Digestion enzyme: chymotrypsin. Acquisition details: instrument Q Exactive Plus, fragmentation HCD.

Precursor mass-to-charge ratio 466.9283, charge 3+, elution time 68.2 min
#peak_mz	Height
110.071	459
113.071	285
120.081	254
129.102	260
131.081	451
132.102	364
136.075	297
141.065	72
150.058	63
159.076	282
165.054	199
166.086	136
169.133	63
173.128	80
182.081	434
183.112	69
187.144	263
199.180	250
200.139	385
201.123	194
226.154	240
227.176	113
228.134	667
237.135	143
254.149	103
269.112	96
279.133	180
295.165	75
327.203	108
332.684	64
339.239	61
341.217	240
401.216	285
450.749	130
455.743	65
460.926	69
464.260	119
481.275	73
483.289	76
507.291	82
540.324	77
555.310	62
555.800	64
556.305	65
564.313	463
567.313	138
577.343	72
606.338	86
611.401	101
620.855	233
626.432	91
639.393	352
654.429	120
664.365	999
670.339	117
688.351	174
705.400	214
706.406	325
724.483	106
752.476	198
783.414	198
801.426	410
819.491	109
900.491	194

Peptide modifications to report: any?
Modifications to report: none.

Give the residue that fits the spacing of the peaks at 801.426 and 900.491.
With a residue mass of 99.068, valine (V) matches the gap of 99.065.

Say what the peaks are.
182.081 → y1 +Y
269.112 → y2 +S
567.313 → y5 +KLG
664.365 → y6 +P
332.684 → y6++
801.426 → y7 +H
401.216 → y7++
900.491 → y8 +V
450.749 → y8++
507.291 → y9++ +I
564.313 → y10++ +N
620.855 → y11++ +I
159.076 → b2 +GT
783.414 → y7-H2O
555.310 → y10-H2O++
555.800 → y10-NH3++
141.065 → b2-H2O
254.149 → b3-H2O
481.275 → b5-H2O
131.081 → a2
460.926 → precursor-H2O+++
200.139 → internal IN-CO
226.154 → internal PK
228.134 → internal IN
237.135 → internal VH
327.203 → internal NIV
339.239 → internal PKL
341.217 → internal INI
464.260 → internal NIVH
483.289 → internal PKLGS
110.071 → imm. H
136.075 → imm. Y
556.305 → y10-NH3++ iso1

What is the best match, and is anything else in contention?
GTINIVHPKLGSY
P(correct): 0.99

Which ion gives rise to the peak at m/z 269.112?
The peak at m/z 269.112 belongs to y2, i.e. the last 2 residues (SY), charge 1+.